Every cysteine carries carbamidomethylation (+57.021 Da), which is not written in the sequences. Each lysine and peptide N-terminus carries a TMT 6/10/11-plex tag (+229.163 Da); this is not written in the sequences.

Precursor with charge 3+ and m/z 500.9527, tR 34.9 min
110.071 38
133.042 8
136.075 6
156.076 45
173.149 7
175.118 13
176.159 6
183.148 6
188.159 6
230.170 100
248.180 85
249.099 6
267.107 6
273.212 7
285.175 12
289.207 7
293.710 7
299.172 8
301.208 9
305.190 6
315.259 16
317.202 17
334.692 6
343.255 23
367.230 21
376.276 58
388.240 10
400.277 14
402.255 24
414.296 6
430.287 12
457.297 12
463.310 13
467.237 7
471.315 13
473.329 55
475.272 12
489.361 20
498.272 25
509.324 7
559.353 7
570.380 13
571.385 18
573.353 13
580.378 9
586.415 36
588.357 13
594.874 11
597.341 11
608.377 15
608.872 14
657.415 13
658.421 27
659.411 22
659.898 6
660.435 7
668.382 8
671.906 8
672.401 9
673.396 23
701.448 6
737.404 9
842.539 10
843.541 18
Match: HMVASCPLK
ID confidence: 99%
Other contenders: -
Modifications: only the fixed ones
Formula: C60[13C]8H115N15[15N]2O16S2
Monoisotopic mass: 1499.8358 Da
Error: +0.3 ppm
Intensity explained: 33%
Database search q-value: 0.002
Termini: one end was not made by the enzyme
Order not fixed by the main ion series: S5-C6
Assigned peaks: immonium H (110.07), immonium C(cam) (133.04), tag ion (230.17), y3++ (293.71), b3++ (299.17), b4++ (334.69), b1 (367.23), y1 (376.28), y2 (489.36), b2 (498.27), y3 (586.42), b3 (597.34), b4 (668.38), b5-H2O (737.40)

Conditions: Organisms in this study: Homo sapiens and Mus musculus. Sample conditions: method: TMT isobaric labelling, high pH reversed-phase fractionation, nanoLC-MS/MS DDA; fraction: fraction 3. Protease: trypsin. Fragmentation technique: HCD.